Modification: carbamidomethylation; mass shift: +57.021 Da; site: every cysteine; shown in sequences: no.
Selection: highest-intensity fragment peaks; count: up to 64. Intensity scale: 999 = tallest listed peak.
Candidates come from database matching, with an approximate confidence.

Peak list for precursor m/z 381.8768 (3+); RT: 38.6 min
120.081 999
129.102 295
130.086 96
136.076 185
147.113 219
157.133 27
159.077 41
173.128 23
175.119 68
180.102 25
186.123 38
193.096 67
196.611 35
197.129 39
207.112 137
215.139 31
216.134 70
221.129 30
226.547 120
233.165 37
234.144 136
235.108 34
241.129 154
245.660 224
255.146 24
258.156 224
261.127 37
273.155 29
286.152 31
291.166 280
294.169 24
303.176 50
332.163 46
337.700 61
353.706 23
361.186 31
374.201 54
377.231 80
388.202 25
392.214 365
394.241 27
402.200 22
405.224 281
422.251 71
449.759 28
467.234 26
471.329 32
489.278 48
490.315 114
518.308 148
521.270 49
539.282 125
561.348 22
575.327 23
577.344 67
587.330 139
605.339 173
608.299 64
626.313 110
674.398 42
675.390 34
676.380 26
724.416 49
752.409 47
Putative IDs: {"TRFISFTGSK": "very high, 99%"}
Modified residues: none; Chemical formula: C52H82N14O15; Calculated monoisotopic mass: 1142.6084 Da; Bonds covered: 8 of 9; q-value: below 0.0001; Species: Fervidobacterium pennivorans; Neutral mass: 1142.609 Da
Peak labels:
120.081 999 immonium F
129.102 295 y1-H2O
130.086 96 y1-NH3
136.076 185 ?
147.113 219 y1
157.133 27 ?
159.077 41 internal TG
173.128 23 ?
175.119 68 ?
180.102 25 ?
186.123 38 ?
193.096 67 ?
196.611 35 y4^2
197.129 39 ?
207.112 137 internal SF-CO
215.139 31 ?
216.134 70 y2-H2O
221.129 30 ?
226.547 120 ?
233.165 37 ?
234.144 136 y2
235.108 34 internal SF
241.129 154 b2-NH3
245.660 224 ?
255.146 24 ?
258.156 224 b2
261.127 37 ?
273.155 29 y3-H2O
286.152 31 ?
291.166 280 y3
294.169 24 b5-H2O^2
303.176 50 b5^2
332.163 46 ?
337.700 61 ?
353.706 23 ?
361.186 31 ?
374.201 54 y4-H2O
377.231 80 a3
388.202 25 b3-NH3
392.214 365 y4
394.241 27 ?
402.200 22 ?
405.224 281 b3
422.251 71 ?
449.759 28 ?
467.234 26 ?
471.329 32 ?
489.278 48 ?
490.315 114 a4
518.308 148 b4
521.270 49 y5-H2O
539.282 125 y5
561.348 22 ?
575.327 23 ?
577.344 67 a5
587.330 139 b5-H2O
605.339 173 b5
608.299 64 y6-H2O
626.313 110 y6
674.398 42 ?
675.390 34 ?
676.380 26 ?
724.416 49 a6
752.409 47 b6

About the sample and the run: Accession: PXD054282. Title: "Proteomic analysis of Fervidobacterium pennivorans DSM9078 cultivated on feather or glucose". Origin (species): Fervidobacterium pennivorans DSM 9078. The study asks which enzymes the thermophilic anaerobe Fervidobacterium pennivorans DSM 9078 uses to degrade chicken feather keratin. Cells were grown with feather or glucose as the sole carbon source, and both the cellular proteome and the exoproteome were analysed by label-free shotgun proteomics. The sample was digested using trypsin. Spectrometer: Orbitrap Exploris 480.